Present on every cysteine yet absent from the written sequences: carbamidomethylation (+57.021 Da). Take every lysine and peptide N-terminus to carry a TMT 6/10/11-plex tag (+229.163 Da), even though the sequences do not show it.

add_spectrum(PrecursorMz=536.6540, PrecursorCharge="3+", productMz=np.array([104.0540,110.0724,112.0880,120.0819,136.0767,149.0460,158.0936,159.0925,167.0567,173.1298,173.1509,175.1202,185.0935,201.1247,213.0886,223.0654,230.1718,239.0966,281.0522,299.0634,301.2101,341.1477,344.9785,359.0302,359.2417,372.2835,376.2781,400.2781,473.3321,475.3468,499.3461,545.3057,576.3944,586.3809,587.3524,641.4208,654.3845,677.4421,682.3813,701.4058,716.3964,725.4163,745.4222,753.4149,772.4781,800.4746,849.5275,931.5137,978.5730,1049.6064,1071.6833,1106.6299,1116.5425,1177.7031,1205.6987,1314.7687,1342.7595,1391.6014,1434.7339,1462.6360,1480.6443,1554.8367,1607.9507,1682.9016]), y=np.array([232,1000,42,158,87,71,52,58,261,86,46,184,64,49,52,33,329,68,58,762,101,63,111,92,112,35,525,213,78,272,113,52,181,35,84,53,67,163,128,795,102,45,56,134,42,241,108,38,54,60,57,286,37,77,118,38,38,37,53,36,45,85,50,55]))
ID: AVVSDVMTTVK
Match probability: 99%
PTMs: only the fixed ones
Elemental formula: C65[13C]8H128N14[15N]2O21S
Explained intensity: 39%
Cleavages seen: 10 of 10
Taxon: Cupriavidus necator
Neutral mass: 1606.940 Da
Annotated peaks: 104.05 is immonium M, 230.17 is cleaved tag, 301.21 is b1, 372.28 is a2, 376.28 is y1, 400.28 is b2, 475.35 is y2, 499.35 is b3, 576.39 is y3, 586.38 is b4, 654.38 is y10++, 677.44 is y4, 701.41 is b5, 772.48 is a6, 800.47 is b6, 931.51 is b7, 1607.95 is p

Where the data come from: Sample from Cupriavidus necator H16. The proteins underwent trypsin digestion. These spectra were measured on Q Exactive. The software merged each recognised isotope cluster into one peak at charge 1.